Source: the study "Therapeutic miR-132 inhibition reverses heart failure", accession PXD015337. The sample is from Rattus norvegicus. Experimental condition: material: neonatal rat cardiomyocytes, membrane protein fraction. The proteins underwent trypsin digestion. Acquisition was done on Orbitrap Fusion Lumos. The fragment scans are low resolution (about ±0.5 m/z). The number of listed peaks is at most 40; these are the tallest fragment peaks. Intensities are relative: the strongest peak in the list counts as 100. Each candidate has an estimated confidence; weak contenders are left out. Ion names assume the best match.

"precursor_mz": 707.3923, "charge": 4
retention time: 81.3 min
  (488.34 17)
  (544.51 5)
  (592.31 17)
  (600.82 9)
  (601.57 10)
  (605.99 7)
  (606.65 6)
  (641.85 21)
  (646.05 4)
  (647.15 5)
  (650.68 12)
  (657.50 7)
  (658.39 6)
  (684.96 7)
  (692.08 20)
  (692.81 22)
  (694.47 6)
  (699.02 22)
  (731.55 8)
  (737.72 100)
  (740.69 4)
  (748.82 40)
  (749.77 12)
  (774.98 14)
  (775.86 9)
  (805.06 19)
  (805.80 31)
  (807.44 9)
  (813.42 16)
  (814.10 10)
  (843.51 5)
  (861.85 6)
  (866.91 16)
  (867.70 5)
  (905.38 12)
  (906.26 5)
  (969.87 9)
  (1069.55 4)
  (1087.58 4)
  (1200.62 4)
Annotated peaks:
y10^2 605.99
y12^2 692.08
b20^3 737.72
y13^2 748.82
y21^3 774.98
y14^2 805.06
y22^3 813.42
y15^2 861.85
y16^2 905.38
y17^2 969.87
b10-18 1087.58
b11-18 1200.62
Putative IDs: {"QTC(+57.02)DLGTLESLLLTAPDRPKPLLFK": 0.99}
Modified residues: carbamidomethylation on C3; Chemical formula: C127H212N32O38S; Calculated monoisotopic mass: 2825.5361 Da; Matched intensity: 46%; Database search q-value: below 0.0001; Observed mass: 2825.540 Da; Stretches of unproven order: Q1-C3, L5-L8, T14-A15, P16-K20, P21-K25